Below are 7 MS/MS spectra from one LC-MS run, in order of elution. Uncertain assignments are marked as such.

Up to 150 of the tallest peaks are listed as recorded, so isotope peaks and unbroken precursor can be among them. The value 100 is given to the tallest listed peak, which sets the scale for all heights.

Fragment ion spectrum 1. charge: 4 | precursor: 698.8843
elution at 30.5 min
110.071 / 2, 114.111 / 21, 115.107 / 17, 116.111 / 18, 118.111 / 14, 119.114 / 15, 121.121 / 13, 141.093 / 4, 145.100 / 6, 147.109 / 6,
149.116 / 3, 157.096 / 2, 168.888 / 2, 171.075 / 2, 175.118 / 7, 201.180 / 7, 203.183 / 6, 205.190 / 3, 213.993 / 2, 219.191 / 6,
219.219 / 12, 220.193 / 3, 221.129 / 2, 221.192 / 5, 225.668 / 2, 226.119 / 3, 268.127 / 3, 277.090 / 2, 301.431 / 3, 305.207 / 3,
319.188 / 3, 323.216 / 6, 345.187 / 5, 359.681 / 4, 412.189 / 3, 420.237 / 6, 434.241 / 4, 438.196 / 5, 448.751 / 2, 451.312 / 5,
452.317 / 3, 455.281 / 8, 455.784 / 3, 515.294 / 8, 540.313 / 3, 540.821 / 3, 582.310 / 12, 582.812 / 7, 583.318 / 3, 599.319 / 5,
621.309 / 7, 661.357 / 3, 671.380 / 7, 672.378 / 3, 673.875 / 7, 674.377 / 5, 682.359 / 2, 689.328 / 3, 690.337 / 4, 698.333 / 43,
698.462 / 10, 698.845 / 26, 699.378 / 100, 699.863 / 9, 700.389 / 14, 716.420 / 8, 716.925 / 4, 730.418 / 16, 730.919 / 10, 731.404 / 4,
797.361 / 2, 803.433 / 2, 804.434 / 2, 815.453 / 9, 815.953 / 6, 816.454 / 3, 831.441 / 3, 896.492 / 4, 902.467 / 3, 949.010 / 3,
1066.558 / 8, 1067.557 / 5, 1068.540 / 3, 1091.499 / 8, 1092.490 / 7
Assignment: [iTRAQ8plex]-DGK[iTRAQ8plex]P[Oxidation]GPP[Oxidation]GLP[Oxidation]GPP[Oxidation]GPQGVGLP[Oxidation]GR
Confidence: 0.70
Fragment matches: [(175.118, "y1"), (345.187, "y3"), (515.294, "y5"), (671.380, "y7"), (896.492, "y9"), (448.751, "y9(2+)"), (1066.558, "y11"), (582.310, "y12(2+)"), (420.237, "b1"), (455.281, "b3(2+)"), (540.313, "b5(2+)"), (673.875, "b8(2+)"), (730.418, "b9(2+)"), (815.453, "b11(2+)"), (949.010, "b14(2+)"), (268.127, "int(P[Oxidation]GP)"), (438.196, "int(P[Oxidation]GPP[Oxidation]G)"), (114.111, "tag reporter"), (115.107, "tag reporter"), (116.111, "tag reporter"), (118.111, "tag reporter"), (119.114, "tag reporter"), (121.121, "tag reporter"), (455.784, "b3(2+) 13C"), (582.812, "y12(2+) 13C"), (583.318, "y12(2+) 13C2"), (672.378, "y7 13C"), (674.377, "b8(2+) 13C"), (730.919, "b9(2+) 13C"), (815.953, "b11(2+) 13C"), (816.454, "b11(2+) 13C2"), (1067.557, "y11 13C")]

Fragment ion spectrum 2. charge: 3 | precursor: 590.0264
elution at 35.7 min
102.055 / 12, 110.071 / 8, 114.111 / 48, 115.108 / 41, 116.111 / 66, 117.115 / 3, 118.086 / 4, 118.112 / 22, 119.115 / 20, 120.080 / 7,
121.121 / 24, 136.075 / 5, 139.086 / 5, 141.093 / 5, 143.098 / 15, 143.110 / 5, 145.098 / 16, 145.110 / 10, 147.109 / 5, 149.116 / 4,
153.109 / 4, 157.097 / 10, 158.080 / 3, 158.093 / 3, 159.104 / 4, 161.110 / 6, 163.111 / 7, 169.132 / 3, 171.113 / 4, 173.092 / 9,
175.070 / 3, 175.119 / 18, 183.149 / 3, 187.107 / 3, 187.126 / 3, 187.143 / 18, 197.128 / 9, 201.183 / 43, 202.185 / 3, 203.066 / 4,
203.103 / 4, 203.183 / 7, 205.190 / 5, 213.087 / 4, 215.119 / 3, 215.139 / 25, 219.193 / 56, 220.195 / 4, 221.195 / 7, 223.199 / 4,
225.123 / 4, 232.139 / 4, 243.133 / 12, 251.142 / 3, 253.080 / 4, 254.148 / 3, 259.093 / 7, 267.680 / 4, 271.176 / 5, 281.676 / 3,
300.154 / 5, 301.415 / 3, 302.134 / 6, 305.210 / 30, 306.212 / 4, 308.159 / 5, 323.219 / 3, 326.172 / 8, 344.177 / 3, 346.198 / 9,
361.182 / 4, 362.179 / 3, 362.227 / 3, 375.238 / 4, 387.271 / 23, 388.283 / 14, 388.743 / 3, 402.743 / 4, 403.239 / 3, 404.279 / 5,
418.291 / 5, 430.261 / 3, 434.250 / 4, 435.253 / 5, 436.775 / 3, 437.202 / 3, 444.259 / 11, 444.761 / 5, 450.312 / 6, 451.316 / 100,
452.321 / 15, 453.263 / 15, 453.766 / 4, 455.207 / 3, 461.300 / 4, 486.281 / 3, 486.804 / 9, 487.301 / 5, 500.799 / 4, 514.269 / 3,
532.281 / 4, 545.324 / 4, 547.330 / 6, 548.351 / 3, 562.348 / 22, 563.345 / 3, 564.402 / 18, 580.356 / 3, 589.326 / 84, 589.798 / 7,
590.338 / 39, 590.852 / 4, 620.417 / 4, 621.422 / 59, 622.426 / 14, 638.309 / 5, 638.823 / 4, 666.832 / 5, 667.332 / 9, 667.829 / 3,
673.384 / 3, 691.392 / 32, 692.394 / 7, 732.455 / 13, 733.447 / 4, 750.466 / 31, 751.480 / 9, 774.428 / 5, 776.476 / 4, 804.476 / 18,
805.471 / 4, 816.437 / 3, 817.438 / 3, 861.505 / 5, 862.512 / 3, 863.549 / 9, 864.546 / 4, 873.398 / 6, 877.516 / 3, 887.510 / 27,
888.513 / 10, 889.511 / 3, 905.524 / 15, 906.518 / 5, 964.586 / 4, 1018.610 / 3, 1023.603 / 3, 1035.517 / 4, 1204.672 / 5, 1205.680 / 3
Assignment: K[iTRAQ8plex]EELTLEGIK[iTRAQ8plex]
Confidence: 0.85
Runners-up: [iTRAQ8plex]-KEELTLEGIK[iTRAQ8plex] (prob. 0.15)
PTMs: an iTRAQ 8-plex tag on K1 and an iTRAQ 8-plex tag on K10
Calculated mass: 1767.0603 Da
Precursor error: -1.7 ppm
Fragment matches, assuming the first: [(451.316, "y1"), (564.402, "y2"), (621.422, "y3"), (750.466, "y4"), (863.549, "y5"), (562.348, "b2"), (281.676, "b2(2+)"), (691.392, "b3"), (346.198, "b3(2+)"), (804.476, "b4"), (402.743, "b4(2+)"), (905.524, "b5"), (453.263, "b5(2+)"), (1018.610, "b6"), (1204.672, "b8"), (732.455, "y4-18"), (545.324, "b2-17"), (673.384, "b3-18"), (887.510, "b5-18"), (444.259, "b5-18(2+)"), (500.799, "b6-18(2+)"), (776.476, "a4"), (300.154, "int(LEG)"), (102.055, "imm E"), (305.210, "cleaved tag"), (114.111, "tag reporter"), (115.108, "tag reporter"), (116.111, "tag reporter"), (117.115, "tag reporter"), (118.112, "tag reporter"), (119.115, "tag reporter"), (121.121, "tag reporter"), (306.212, "cleaved tag 13C"), (444.761, "b5-18(2+) 13C"), (452.321, "y1 13C"), (453.766, "b5(2+) 13C"), (622.426, "y3 13C"), (692.394, "b3 13C"), (864.546, "y5 13C"), (888.513, "b5-18 13C"), (889.511, "b5-18 13C2"), (1205.680, "b8 13C")]

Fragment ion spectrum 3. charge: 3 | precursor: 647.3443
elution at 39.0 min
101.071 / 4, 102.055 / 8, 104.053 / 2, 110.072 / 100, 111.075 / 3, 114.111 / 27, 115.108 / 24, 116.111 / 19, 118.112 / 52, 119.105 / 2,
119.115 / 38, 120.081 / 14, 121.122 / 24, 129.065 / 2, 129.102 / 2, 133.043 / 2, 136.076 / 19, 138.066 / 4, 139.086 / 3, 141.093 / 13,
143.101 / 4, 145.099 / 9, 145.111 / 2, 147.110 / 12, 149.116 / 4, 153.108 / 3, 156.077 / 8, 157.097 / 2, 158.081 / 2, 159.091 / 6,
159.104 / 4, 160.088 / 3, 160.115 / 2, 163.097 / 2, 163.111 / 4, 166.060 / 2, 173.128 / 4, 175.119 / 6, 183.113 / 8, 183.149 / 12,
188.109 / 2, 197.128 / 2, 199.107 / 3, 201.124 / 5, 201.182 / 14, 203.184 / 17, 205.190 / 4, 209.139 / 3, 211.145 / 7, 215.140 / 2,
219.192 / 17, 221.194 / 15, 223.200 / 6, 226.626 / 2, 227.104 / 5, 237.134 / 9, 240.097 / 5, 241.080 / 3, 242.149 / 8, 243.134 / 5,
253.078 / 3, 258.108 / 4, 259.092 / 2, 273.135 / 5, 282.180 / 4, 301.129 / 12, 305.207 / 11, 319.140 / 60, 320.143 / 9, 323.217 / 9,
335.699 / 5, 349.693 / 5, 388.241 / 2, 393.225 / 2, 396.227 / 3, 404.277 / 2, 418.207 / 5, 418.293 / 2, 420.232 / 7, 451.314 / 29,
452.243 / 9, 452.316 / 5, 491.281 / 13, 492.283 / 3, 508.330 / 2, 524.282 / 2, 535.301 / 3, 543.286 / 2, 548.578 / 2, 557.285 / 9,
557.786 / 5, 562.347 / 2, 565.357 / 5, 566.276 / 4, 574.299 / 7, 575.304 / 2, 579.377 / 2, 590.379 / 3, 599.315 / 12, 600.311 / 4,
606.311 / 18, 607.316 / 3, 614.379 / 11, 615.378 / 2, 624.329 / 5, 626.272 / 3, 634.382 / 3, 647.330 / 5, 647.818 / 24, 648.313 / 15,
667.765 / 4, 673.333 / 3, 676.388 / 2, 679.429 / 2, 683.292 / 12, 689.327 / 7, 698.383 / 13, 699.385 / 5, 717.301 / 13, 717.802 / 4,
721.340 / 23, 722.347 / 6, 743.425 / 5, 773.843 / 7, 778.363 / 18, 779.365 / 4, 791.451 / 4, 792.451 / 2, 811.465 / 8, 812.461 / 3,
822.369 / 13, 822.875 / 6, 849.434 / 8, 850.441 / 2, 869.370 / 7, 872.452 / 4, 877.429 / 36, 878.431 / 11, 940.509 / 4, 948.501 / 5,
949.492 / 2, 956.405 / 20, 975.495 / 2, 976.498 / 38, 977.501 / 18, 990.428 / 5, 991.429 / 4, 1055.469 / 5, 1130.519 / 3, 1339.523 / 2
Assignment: [iTRAQ8plex]-M[Oxidation]FVLEQEEYK[iTRAQ8plex]
Confidence: 0.90
PTMs: an iTRAQ 8-plex tag on the N-terminus, oxidation on M1 and an iTRAQ 8-plex tag on K10
Calculated mass: 1939.0222 Da
Precursor error: -5.7 ppm
Fragment matches: [(451.314, "y1"), (614.379, "y2"), (743.425, "y3"), (872.452, "y4"), (452.243, "b1"), (599.315, "b2"), (698.383, "b3"), (811.465, "b4"), (940.509, "b5"), (634.382, "b3-64"), (101.071, "imm Q"), (102.055, "imm E"), (104.053, "imm M"), (136.076, "imm Y"), (114.111, "tag reporter"), (115.108, "tag reporter"), (116.111, "tag reporter"), (118.112, "tag reporter"), (119.105, "tag reporter"), (119.115, "tag reporter"), (121.122, "tag reporter"), (452.316, "y1 13C"), (615.378, "y2 13C"), (699.385, "b3 13C")]

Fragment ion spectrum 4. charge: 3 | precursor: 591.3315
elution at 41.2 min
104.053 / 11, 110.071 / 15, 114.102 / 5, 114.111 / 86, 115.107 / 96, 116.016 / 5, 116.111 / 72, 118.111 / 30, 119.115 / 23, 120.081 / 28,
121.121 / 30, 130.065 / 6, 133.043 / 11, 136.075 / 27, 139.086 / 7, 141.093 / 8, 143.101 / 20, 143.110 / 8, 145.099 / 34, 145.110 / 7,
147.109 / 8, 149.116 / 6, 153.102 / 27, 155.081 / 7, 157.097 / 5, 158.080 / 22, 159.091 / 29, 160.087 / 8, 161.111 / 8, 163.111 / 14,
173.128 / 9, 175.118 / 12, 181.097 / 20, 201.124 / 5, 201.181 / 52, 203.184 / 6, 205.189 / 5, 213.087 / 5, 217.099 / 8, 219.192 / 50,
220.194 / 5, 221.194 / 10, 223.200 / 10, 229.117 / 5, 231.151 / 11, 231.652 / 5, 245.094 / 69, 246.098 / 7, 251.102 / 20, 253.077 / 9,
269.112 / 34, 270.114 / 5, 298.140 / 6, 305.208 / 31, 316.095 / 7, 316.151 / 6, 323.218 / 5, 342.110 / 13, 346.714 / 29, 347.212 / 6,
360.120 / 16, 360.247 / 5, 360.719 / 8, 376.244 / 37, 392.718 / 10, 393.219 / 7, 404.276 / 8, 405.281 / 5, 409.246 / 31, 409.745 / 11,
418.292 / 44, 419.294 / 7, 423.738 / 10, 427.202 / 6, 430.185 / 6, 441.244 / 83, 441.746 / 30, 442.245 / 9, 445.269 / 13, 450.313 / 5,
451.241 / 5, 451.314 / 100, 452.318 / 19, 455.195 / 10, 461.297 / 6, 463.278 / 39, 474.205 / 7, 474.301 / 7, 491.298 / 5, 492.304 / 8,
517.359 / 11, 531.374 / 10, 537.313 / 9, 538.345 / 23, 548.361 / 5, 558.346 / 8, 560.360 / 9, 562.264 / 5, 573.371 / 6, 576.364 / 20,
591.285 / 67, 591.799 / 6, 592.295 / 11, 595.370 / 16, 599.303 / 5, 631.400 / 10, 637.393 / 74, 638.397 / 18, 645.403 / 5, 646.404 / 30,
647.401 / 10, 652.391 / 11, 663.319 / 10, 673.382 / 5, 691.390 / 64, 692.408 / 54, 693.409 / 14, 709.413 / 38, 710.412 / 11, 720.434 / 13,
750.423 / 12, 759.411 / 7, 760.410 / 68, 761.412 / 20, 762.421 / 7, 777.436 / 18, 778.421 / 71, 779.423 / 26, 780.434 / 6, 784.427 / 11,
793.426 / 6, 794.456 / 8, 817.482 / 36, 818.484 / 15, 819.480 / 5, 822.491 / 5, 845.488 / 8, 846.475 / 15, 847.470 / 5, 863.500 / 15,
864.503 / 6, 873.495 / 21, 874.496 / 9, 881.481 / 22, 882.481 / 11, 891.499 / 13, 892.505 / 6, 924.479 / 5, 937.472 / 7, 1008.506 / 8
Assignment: [iTRAQ8plex]-ILDMC[Carbamidomethyl]AAPGSK[iTRAQ8plex] with an M+1 precursor
Confidence: 0.99
PTMs: an iTRAQ 8-plex tag on the N-terminus, carbamidomethylation on C5 and an iTRAQ 8-plex tag on K11
Calculated mass: 1769.9629 Da
Fragment matches: [(451.314, "y1"), (538.345, "y2"), (595.370, "y3"), (692.408, "y4"), (346.714, "y4(2+)"), (418.292, "b1"), (531.374, "b2"), (646.404, "b3"), (777.436, "b4"), (937.472, "b5"), (1008.506, "b6"), (104.053, "imm M"), (133.043, "imm C(cam)"), (305.208, "cleaved tag"), (114.102, "tag reporter"), (114.111, "tag reporter"), (115.107, "tag reporter"), (116.111, "tag reporter"), (118.111, "tag reporter"), (119.115, "tag reporter"), (121.121, "tag reporter"), (347.212, "y4(2+) 13C"), (419.294, "b1 13C"), (452.318, "y1 13C"), (647.401, "b3 13C"), (693.409, "y4 13C")]

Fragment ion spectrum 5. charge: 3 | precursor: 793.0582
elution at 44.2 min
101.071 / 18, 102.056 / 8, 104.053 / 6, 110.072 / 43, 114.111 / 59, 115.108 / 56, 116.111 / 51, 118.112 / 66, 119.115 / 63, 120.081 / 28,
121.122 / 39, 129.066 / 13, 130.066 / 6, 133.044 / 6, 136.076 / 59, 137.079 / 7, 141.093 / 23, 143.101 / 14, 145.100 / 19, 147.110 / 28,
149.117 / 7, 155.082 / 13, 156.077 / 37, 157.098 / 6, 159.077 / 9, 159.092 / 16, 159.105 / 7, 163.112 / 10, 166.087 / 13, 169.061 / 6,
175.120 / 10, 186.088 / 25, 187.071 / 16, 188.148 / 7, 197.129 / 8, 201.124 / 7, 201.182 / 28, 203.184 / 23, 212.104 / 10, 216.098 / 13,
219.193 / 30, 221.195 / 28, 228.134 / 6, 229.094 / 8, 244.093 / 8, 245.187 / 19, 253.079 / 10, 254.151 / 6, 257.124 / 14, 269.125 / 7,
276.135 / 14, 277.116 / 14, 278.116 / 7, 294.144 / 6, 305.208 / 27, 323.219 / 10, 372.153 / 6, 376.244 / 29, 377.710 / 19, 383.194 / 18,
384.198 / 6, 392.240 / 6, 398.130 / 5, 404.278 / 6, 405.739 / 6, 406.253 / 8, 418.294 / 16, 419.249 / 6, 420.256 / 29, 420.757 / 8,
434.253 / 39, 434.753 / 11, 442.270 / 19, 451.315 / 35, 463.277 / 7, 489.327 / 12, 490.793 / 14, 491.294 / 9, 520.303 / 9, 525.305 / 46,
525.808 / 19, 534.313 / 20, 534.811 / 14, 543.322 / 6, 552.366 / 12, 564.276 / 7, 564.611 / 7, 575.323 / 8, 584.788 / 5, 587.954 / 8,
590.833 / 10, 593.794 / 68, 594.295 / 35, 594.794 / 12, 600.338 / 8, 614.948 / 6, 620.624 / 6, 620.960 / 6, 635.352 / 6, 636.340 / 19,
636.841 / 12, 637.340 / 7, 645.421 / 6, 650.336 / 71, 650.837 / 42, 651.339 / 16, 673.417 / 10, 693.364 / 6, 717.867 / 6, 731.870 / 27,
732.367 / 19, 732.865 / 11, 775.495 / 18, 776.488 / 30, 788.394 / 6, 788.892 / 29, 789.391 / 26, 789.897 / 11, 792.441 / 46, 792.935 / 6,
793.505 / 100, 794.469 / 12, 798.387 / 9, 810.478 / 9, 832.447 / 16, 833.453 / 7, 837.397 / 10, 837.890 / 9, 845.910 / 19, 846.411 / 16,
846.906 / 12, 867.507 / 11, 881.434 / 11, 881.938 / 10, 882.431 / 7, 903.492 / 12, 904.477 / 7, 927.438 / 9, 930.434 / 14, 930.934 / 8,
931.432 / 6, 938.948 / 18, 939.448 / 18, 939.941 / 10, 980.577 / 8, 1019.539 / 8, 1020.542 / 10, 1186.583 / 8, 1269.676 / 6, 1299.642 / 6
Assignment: [iTRAQ8plex]-HTGPGILSMANSGPNSNGSQF
Confidence: 0.90
PTMs: an iTRAQ 8-plex tag on the N-terminus
Calculated mass: 2376.1435 Da
Precursor error: +3.9 ppm
Fragment matches: [(166.087, "y1"), (294.144, "y2"), (442.270, "b1"), (543.322, "b2"), (600.338, "b3"), (377.710, "b5(2+)"), (867.507, "b6"), (434.253, "b6(2+)"), (980.577, "b7"), (490.793, "b7(2+)"), (534.313, "b8(2+)"), (1269.676, "b10"), (635.352, "b10(2+)"), (276.135, "y2-18"), (277.116, "y2-17"), (525.305, "b2-18"), (590.833, "b9-18(2+)"), (101.071, "imm Q"), (104.053, "imm M"), (110.072, "imm H"), (114.111, "tag reporter"), (115.108, "tag reporter"), (116.111, "tag reporter"), (118.112, "tag reporter"), (119.115, "tag reporter"), (121.122, "tag reporter"), (434.753, "b6(2+) 13C"), (491.294, "b7(2+) 13C"), (534.811, "b8(2+) 13C")]

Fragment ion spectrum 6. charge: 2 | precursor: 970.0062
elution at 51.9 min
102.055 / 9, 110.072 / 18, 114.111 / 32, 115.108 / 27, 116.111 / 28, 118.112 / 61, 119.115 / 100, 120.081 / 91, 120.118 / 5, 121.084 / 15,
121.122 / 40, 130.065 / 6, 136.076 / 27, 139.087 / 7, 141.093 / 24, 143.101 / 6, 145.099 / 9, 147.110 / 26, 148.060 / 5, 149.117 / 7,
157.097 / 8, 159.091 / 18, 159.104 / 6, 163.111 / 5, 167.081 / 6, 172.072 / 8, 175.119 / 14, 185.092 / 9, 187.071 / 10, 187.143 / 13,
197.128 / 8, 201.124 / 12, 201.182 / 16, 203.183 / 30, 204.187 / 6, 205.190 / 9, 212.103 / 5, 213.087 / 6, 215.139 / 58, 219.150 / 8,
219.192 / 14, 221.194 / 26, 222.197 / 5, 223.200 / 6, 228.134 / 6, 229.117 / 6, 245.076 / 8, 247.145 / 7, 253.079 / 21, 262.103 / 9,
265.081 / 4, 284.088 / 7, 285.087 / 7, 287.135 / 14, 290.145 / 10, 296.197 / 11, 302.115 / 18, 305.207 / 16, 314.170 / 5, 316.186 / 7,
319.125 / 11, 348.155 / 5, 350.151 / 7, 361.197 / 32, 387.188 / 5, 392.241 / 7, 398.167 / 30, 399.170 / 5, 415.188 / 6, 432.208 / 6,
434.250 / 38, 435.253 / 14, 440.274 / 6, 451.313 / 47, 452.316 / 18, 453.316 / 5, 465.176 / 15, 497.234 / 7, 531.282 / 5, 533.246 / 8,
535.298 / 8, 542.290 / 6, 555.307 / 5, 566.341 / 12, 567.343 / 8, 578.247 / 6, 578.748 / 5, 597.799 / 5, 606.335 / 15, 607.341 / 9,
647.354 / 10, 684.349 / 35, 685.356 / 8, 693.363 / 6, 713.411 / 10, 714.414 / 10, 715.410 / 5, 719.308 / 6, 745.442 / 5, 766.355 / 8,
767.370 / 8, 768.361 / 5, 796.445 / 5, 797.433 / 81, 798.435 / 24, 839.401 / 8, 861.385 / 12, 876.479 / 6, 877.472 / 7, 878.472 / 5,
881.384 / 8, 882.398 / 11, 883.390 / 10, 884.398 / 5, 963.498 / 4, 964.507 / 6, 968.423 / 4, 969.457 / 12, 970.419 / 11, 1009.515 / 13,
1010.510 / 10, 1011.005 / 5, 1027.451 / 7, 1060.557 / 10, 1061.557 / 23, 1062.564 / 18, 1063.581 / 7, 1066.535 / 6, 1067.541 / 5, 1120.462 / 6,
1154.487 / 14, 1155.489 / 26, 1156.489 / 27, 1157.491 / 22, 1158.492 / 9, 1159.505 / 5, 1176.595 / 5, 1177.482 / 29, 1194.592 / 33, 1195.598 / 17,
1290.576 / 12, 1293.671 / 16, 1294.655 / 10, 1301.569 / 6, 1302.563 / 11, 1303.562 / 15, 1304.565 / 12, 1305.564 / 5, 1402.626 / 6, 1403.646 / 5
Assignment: [iTRAQ8plex]-SYELPDGQVITIGNE
Confidence: 0.99
PTMs: an iTRAQ 8-plex tag on the N-terminus
Calculated mass: 1937.9889 Da
Precursor error: +4.6 ppm
Fragment matches: [(148.060, "y1"), (262.103, "y2"), (319.125, "y3"), (432.208, "y4"), (392.241, "b1"), (555.307, "b2"), (684.349, "b3"), (797.433, "b4"), (1009.515, "b6"), (1066.535, "b7"), (1194.592, "b8"), (1293.671, "b9"), (245.076, "y2-17"), (876.479, "b5-18"), (398.167, "int(PDGQ)"), (497.234, "int(PDGQV)"), (102.055, "imm E"), (136.076, "imm Y"), (114.111, "tag reporter"), (115.108, "tag reporter"), (116.111, "tag reporter"), (118.112, "tag reporter"), (119.115, "tag reporter"), (120.118, "tag reporter"), (121.122, "tag reporter"), (399.170, "int(PDGQ) 13C"), (685.356, "b3 13C"), (798.435, "b4 13C"), (1010.510, "b6 13C"), (1067.541, "b7 13C"), (1195.598, "b8 13C")]

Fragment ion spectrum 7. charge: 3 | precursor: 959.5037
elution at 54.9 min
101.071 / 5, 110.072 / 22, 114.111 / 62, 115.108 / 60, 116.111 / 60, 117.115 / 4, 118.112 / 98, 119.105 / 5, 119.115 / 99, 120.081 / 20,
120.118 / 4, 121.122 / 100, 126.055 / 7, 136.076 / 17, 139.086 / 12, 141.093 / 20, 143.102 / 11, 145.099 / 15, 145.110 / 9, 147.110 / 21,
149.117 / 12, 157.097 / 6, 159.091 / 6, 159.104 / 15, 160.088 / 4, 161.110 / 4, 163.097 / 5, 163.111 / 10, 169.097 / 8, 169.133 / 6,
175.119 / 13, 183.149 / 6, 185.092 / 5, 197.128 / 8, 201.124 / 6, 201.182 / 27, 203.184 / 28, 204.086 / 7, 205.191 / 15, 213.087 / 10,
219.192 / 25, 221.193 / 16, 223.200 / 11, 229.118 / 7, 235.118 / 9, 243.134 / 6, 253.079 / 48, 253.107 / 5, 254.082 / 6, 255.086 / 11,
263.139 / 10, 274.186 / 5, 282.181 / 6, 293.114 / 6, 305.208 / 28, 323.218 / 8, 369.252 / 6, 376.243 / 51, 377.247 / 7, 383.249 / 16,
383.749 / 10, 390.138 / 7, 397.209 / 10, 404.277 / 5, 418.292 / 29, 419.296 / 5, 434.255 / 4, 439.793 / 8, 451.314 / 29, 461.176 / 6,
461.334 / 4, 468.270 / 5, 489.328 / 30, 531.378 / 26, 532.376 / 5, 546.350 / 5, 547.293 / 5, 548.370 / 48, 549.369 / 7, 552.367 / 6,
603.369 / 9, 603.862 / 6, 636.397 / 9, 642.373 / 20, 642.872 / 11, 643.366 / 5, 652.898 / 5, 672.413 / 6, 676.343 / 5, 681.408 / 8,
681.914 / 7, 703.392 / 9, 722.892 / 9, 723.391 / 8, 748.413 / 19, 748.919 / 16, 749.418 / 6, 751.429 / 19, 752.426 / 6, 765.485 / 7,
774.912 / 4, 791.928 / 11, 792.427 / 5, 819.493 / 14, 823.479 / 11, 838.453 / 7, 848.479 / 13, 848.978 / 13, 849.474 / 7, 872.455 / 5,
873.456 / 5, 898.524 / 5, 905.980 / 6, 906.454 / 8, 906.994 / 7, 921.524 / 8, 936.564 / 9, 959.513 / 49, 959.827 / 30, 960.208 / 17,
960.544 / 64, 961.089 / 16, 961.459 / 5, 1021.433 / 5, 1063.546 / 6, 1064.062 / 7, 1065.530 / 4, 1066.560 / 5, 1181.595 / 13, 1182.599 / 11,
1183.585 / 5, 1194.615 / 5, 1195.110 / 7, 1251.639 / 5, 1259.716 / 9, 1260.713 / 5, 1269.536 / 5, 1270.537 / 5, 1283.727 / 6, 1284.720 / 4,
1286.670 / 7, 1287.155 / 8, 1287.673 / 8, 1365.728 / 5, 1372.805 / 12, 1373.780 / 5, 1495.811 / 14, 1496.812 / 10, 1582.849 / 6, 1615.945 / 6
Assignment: [iTRAQ8plex]-LLPHIVNNVGFVFTN[Deamidated]DDLC[Carbamidomethyl]EVR
Confidence: 0.50
Runners-up: [iTRAQ8plex]-LLPHIVNNVGFVFTNDDLC[Carbamidomethyl]EVR with an M+1 precursor (prob. 0.35)
Fragment matches, assuming the first: [(175.119, "y1"), (274.186, "y2"), (676.343, "y5"), (1021.433, "y8"), (1269.536, "y10"), (418.292, "b1"), (531.378, "b2"), (765.485, "b4"), (383.249, "b4(2+)"), (439.793, "b5(2+)"), (489.328, "b6(2+)"), (546.350, "b7(2+)"), (603.369, "b8(2+)"), (652.898, "b9(2+)"), (681.408, "b10(2+)"), (672.413, "b10-18(2+)"), (110.072, "imm H"), (114.111, "tag reporter"), (115.108, "tag reporter"), (116.111, "tag reporter"), (117.115, "tag reporter"), (118.112, "tag reporter"), (119.105, "tag reporter"), (119.115, "tag reporter"), (120.118, "tag reporter"), (121.122, "tag reporter"), (383.749, "b4(2+) 13C"), (419.296, "b1 13C"), (532.376, "b2 13C"), (681.914, "b10(2+) 13C"), (1270.537, "y10 13C")]

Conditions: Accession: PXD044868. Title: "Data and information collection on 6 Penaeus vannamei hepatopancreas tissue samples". The sample was sourced from Penaeus vannamei. Enzymatic digestion was performed using trypsin. Which instrument? Q Exactive HF.